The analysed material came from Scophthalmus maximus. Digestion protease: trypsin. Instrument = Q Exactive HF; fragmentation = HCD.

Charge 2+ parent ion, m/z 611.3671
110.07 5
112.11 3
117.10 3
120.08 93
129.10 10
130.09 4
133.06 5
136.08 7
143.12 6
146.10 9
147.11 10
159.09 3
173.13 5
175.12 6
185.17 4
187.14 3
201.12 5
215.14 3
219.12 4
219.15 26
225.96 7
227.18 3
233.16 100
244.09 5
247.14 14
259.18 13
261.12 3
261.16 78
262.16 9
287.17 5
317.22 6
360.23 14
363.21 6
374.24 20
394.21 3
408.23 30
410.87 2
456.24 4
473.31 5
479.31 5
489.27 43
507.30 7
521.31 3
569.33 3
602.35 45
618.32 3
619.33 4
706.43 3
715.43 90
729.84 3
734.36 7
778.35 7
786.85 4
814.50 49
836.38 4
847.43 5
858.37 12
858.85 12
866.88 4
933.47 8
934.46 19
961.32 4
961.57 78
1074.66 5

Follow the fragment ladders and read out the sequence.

The precursor is at m/z 611.3671, its charge is 2+, and its neutral mass is 1220.720 Da.

y ladder as read from the C-terminus, with water plus a proton (19.018) as the base:
y1 147.11: +128.09 = K
y3 317.22: +170.11 = a gap that may be A + V, or G + L/I (this step gives no order)
y4 374.24: +57.02 = G
y5 489.27: +115.03 = a mass that would fit D
y6 602.35: +113.08 = L/I
y7 715.43: +113.08 = L/I
y8 814.50: +99.07 = V
y9 961.57: +147.07 = F
y10 1074.66: +113.09 = L/I
From the last y ion to the intact peptide (MH+): 147.07 = F

b ions read from the N-terminal end; the starting point is a proton (1.007):
b2 261.16: +260.15 = a gap that may be F + L/I (this step gives no order)
b3 408.23: +147.07 = F
b4 507.30: +99.07 = V

Reading, N- to C-terminus: FLFVLL[115.03 Da]G[170.11 Da]K (unresolved stretches are given as masses). Any L could be I.

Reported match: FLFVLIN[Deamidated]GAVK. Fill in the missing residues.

The gap of 115.03 is N[Deamidated], calculated 115.027.
The gap of 170.11 is AV, calculated 170.106.
The peptide's calculated mass is 1220.717 Da.

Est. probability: 99%
Peak annotations: 120.08 immonium F; 129.10 y1-H2O; 130.09 y1-NH3; 147.11 y1; 219.15 int. FV-CO; 227.18 int. LI; 233.16 a2; 244.09 int. N[Deamidated]GA; 247.14 int. FV; 261.16 b2; 317.22 y3; 360.23 int. LFV; 374.24 y4; 408.23 b3; 473.31 int. LFVL; 479.31 a4; 489.27 y5; 507.30 b4; 602.35 y6; 715.43 y7; 814.50 y8; 961.57 y9; 1074.66 y10